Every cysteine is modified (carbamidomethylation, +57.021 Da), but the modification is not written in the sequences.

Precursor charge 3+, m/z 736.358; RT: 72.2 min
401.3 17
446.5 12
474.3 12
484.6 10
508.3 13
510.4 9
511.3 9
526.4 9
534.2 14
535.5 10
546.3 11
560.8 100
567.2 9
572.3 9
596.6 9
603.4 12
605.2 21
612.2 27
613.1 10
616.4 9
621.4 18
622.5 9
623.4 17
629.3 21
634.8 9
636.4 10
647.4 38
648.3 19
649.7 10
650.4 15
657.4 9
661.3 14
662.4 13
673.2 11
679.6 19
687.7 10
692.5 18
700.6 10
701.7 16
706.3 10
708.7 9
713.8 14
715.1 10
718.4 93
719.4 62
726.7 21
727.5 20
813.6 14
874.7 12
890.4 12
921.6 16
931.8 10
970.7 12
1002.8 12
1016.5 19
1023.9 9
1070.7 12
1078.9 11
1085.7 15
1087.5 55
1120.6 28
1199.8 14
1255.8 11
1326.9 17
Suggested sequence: NYSVYPEYAPPLPNQTEPK
How sure: probable, 90%
Close rivals: none close
Mods: none
Monoisotopic mass: 2206.0582 Da
Intensity explained: 22%
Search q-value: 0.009
Protein's organism: Myxococcus xanthus
Measured neutral mass: 2206.052 Da
Stretches of unproven order: N1-Y8, P10-L12, P13-Q15, T16-K19
Fragment ions: 560.8 is y10++ | 1087.5 is b9 | 1120.6 is y10 | 1016.5 is b8 | 813.6 is y7 | 474.3 is y4 | 706.3 is b6-H2O | 596.6 is y11++

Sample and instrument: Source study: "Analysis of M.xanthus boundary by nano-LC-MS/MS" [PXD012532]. Source species: Myxococcus xanthus DK 1622. Experimental condition: strain: DK1622; material: colony cells from interaction zone; medium: CTT agar (1.5%); pairing: wild type with wild type (non-boundary); genotype: wild type. Proteins were subjected to digestion with trypsin. Note that the data were acquired on LTQ Orbitrap Velos with CID fragmentation. Fragments were measured at unit resolution, so match them within 0.5 m/z.